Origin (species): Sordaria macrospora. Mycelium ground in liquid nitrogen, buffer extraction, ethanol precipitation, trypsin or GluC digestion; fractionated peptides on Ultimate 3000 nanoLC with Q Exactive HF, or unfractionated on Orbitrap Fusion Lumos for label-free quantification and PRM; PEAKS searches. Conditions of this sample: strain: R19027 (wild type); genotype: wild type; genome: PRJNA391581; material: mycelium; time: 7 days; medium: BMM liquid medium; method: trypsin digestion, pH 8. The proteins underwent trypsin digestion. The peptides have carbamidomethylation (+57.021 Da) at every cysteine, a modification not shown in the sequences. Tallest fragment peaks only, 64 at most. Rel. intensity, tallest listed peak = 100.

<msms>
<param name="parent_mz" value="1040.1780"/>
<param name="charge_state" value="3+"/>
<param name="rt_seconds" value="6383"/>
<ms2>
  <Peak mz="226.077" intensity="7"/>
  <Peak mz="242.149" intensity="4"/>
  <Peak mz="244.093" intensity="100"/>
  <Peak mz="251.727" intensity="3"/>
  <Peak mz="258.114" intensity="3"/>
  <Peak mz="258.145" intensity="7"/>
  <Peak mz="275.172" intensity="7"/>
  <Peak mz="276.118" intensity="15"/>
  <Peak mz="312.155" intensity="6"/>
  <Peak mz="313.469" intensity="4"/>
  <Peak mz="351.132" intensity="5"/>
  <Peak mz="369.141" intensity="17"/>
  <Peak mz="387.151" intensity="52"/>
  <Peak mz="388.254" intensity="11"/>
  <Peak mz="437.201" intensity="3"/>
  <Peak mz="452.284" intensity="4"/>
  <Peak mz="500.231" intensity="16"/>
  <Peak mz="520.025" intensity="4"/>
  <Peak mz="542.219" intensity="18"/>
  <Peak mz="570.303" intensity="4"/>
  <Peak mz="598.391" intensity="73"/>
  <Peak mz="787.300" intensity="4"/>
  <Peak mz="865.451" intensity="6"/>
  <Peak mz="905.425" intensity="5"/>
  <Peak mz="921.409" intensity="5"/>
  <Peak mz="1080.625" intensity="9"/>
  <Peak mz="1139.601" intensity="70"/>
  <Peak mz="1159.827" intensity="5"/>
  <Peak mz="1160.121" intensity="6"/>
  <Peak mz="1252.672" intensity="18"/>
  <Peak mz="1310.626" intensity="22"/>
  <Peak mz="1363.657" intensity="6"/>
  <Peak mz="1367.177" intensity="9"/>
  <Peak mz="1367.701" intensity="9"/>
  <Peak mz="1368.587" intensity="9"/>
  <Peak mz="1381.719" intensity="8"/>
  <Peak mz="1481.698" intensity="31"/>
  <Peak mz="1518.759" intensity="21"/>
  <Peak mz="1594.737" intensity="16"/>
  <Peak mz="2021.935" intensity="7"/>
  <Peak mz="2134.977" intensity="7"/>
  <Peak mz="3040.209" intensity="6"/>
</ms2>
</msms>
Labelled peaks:
  275.172 y2 +QK
  388.254 y3 +L
  598.391 y5 +PI
  1139.601 y10
  570.303 y10++
  1252.672 y11 +L
  1381.719 y12 +E
  1518.759 y13 +H
  1310.626 y23++
  1367.177 y24++ +I
  258.145 y2-NH3
  369.141 b3-NH3
  452.284 int(PILQ)
  542.219 int(PSQND)
Possible peptides:
1. (+42.01)-TNQITDSEWADILAHELPSQNDPILQK - 0.90
Modified residues: acetylation on the N-terminus
Molecular formula: C136H212N36O48
Theoretical neutral mass: 3117.5255 Da
Error: -4.3 ppm
Intensity explained: 45%
Bonds covered: 9 of 26
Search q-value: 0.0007
Protein match: adenosine deaminase (SMACR_07514, A0A8S9A2S0)
Taxon: Sordaria macrospora